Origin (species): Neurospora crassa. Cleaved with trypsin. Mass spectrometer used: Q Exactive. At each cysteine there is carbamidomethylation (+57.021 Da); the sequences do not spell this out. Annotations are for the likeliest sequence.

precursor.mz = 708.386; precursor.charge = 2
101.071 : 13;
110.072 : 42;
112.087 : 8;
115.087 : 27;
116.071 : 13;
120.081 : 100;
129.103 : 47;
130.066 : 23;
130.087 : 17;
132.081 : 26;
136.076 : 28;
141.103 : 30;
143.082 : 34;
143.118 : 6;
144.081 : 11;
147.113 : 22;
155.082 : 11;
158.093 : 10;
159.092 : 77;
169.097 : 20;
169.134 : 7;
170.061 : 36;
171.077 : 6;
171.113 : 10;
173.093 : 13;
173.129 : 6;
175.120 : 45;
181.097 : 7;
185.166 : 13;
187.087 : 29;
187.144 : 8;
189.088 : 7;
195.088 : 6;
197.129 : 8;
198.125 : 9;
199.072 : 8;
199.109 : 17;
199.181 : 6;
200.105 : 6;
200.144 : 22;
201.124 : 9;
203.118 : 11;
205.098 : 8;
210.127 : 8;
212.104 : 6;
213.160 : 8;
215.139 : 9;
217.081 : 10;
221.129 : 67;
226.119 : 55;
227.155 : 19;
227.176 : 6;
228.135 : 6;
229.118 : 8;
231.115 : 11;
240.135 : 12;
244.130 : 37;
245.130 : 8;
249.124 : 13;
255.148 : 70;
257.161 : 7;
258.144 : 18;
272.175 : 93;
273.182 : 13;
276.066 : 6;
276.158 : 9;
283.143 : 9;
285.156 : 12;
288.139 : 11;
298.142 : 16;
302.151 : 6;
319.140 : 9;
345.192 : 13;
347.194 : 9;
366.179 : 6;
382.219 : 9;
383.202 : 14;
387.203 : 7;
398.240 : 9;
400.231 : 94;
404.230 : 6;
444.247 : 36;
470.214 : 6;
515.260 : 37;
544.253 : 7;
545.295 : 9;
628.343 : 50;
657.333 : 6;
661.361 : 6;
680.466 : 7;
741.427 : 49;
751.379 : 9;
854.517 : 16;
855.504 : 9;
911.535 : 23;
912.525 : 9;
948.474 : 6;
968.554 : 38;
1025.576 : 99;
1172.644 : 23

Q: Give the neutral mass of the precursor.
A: The value is 1414.757 Da, the product of (m/z − 1.00728) and 2.

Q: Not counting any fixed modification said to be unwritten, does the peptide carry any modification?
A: No, nothing to report.

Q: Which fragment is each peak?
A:
101.07  imm(Q)
112.09  imm(R-NH3)
115.09  a(2)
120.08  imm(F)
143.08  b(2)
143.12  int. GL-CO
155.08  int. AT-H2O
158.09  y(1)-NH3
171.11  int. GL
173.09  int. AT
175.12  y(1)
199.18  int. LL-CO
201.12  int. ID-CO
205.10  int. FG
221.13  int. TF-CO
226.12  b(3)-H2O
227.18  int. LL
228.14  int. GGL
229.12  int. ID
231.12  int. TF-H2O
244.13  b(3)
249.12  int. TF
255.15  y(2)-NH3
272.18  y(2)
285.16  int. GGGL
319.14  int. FGGG
382.22  y(3)-H2O
383.20  y(3)-NH3
400.23  y(3)
515.26  y(4)
544.25  b(7)-H2O
628.34  y(5)
657.33  b(8)-H2O
741.43  y(6)
854.52  y(7)
911.54  y(8)
968.55  y(9)
1025.58  y(10)
1172.64  y(11)

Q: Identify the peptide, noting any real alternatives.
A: AATFGGGLLIDQPR (high, 99%)